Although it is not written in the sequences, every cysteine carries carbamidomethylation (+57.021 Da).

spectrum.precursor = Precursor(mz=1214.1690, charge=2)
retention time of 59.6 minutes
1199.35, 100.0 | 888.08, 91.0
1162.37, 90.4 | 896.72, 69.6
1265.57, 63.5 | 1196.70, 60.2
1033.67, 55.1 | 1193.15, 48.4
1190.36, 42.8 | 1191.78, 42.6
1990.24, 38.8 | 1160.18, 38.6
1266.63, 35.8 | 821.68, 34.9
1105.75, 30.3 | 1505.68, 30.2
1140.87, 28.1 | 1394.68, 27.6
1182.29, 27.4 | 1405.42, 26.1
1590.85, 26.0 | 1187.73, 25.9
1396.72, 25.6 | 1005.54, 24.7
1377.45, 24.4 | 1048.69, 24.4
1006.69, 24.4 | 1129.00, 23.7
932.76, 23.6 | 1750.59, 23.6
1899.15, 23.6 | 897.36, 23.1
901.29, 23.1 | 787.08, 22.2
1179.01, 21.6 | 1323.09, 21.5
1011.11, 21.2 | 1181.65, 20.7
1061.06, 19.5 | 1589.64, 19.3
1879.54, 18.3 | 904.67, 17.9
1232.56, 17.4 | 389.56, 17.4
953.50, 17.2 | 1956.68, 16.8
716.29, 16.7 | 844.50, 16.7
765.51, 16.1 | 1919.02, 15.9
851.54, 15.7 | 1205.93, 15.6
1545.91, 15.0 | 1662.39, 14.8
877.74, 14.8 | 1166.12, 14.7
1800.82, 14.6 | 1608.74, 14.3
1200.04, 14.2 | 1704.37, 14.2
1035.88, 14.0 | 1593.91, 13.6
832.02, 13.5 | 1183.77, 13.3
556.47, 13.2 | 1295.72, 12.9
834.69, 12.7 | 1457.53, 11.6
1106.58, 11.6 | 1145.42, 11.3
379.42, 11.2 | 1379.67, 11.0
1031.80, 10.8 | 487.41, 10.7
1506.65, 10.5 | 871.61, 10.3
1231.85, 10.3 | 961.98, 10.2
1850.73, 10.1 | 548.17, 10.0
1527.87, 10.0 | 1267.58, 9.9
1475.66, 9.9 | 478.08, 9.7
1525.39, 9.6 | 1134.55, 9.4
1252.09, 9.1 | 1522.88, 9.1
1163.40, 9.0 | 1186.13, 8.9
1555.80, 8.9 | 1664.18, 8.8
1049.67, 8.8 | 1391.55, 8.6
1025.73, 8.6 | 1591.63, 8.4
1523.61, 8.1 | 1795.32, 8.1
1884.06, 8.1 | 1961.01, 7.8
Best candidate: GLHVVEIREECGPLPIVVASPR
Reliability: very strong, 99%
Runners-up: nothing close
Molecular formula: C107H179N31O31S; Calculated mass: 2426.3104 Da; Explained intensity: 31%; Cleavages seen: 9 of 21; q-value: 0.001; Protein match: Small ribosomal subunit protein uS5m (MRPS5, P82675); Position in protein: 367-388; Taxon: Homo sapiens; Observed mass: 2426.323 Da
Peak assignments: {"y16-H2O^2": 888.08, "y16^2": 896.72, "b8": 904.67, "a9": 1005.54, "y18^2": 1011.11, "b9": 1033.67, "y10": 1048.69, "y10 isotope": 1049.67, "y11": 1105.75, "y11 isotope": 1106.58, "a10": 1134.55, "b10-NH3": 1145.42, "b10": 1162.37, "b10 isotope": 1163.40, "y12": 1265.57, "y12 isotope": 1266.63, "b12": 1379.67, "y13": 1394.68, "y14": 1523.61, "b14": 1589.64, "b17": 1899.15}

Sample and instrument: Sampled organism(s): Homo sapiens. Conditions of this sample: material: cultured cells; health: colorectal cancer; mixed cell lines: SW480 (non-metastatic) and SW620 (metastatic). The digesting enzyme was trypsin. Data acquired on LTQ Orbitrap Velos. The fragment scans are low resolution (about ±0.5 m/z).